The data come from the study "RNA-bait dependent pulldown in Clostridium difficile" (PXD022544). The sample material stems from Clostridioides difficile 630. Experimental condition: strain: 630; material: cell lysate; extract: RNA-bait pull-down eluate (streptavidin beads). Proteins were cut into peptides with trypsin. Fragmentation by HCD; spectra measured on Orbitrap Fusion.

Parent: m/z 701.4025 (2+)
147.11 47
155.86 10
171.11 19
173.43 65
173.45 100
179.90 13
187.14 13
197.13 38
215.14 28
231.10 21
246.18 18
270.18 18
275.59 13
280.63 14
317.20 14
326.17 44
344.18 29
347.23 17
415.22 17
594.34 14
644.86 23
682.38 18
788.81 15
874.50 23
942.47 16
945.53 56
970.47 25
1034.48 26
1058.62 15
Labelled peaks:
y1	147.11
y2	246.18
y3	347.23
y8	874.50
y9	945.53
y10	1058.62
y11²⁺	594.34
y12²⁺	644.86
b2	215.14
b3	344.18
b2-H2O	197.13
b3-H2O	326.17
a2	187.14
internal GI	171.11
internal TE	231.10
internal TELA	415.22
First choice: ITELAKDNGITVK (firm)
PTMs: none; Elemental formula: C61H108N16O21; Bond coverage: 8 of 12; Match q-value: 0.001; Protein match: tRNA N6-adenosine threonylcarbamoyltransferase (tsaD, Q18CP0); Location: 284-296; Taxon: Clostridioides difficile